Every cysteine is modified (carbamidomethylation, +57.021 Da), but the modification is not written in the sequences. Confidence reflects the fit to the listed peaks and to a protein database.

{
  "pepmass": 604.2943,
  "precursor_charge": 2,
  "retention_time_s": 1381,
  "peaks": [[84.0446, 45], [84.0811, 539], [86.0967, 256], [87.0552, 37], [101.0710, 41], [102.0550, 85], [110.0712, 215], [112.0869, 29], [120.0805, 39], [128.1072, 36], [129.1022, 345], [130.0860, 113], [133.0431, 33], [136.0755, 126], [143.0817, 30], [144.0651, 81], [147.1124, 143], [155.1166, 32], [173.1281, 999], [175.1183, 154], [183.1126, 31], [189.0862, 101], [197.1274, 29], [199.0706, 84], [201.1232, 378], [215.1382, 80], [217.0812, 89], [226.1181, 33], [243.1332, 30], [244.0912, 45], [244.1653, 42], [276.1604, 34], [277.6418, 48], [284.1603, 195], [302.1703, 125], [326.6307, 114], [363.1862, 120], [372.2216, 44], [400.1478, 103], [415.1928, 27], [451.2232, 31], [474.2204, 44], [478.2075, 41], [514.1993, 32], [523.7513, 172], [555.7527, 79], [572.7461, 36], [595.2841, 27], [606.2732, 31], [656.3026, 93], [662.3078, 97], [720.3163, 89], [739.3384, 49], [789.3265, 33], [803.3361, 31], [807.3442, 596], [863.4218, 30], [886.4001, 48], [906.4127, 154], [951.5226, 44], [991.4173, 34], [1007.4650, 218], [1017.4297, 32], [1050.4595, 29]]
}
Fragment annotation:
ion	m/z
a2	173.13
y7	807.34
imm(K-NH3)	84.08
b2	201.12
y1-H2O	129.10
imm(L/I)	86.10
y9	1007.47
b3-H2O	284.16
y8	906.41
y1	147.11
b3	302.17
y3	363.19
y1-NH3	130.09
internal-SE-CO	189.09
y6	720.32
internal-SE	217.08
imm(E)	102.06
internal-SE-H2O	199.07
internal-LT	215.14
internal-QD	244.09
imm(E-H2O)	84.04
y4	478.21
imm(Q)	101.07
imm(N)	87.06
y7-H2O	789.33
b2-H2O	183.11
y5	606.27
internal-LT-H2O	197.13
p-H2O²⁺	595.28
Proposed peptide: SLTVSNQDSEK (0.99)
Modifications: none
Chemical formula: C48H82N14O22
Calculated monoisotopic mass: 1206.5728 Da
Mass error: +1.0 ppm
Explained intensity: 70%
Bond coverage: 8 of 10
Species: Mytilus edulis
Precursor neutral mass: 1206.574 Da

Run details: Biological source: Mytilus edulis. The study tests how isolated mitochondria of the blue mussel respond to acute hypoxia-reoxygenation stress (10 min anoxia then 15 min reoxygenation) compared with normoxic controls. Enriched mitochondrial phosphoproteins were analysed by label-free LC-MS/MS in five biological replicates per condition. Digest: trypsin. The mass spectrometer used for acquisition was Q Exactive.